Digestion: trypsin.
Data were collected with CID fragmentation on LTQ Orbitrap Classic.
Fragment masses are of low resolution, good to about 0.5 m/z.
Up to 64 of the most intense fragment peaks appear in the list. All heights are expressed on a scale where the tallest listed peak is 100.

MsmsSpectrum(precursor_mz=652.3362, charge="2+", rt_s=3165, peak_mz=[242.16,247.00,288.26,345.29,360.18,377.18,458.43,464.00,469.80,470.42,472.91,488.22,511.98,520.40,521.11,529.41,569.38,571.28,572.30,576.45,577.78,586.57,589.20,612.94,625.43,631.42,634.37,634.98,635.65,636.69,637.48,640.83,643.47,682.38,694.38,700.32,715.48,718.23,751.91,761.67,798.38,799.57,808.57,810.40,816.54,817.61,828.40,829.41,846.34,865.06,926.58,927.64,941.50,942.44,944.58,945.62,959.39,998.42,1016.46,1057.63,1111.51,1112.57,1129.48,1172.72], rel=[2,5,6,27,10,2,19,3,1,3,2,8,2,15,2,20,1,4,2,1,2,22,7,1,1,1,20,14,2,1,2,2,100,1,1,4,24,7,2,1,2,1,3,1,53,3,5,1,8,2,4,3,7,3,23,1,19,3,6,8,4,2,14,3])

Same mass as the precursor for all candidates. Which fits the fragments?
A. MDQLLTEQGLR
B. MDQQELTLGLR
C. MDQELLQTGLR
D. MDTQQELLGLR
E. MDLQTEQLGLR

Option E.

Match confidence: 99%
Annotation:
247.00  b2
288.26  y2
345.29  y3
360.18  b3
458.43  y4
472.91  y8²⁺
488.22  b4
520.40  y9-H2O²⁺
529.41  y9²⁺
571.28  b5-H2O
586.57  y5
589.20  b5
643.47  precursor-H2O²⁺
700.32  b6-H2O
715.48  y6
718.23  b6
798.38  y7-H2O
816.54  y7
817.61  y7+i
828.40  b7-H2O
846.34  b7
926.58  y8-H2O
941.50  b8-H2O
944.58  y8
945.62  y8+i
959.39  b8
998.42  b9-H2O
1016.46  b9
1057.63  y9
1111.51  b10-H2O
1129.48  b10
1172.72  y10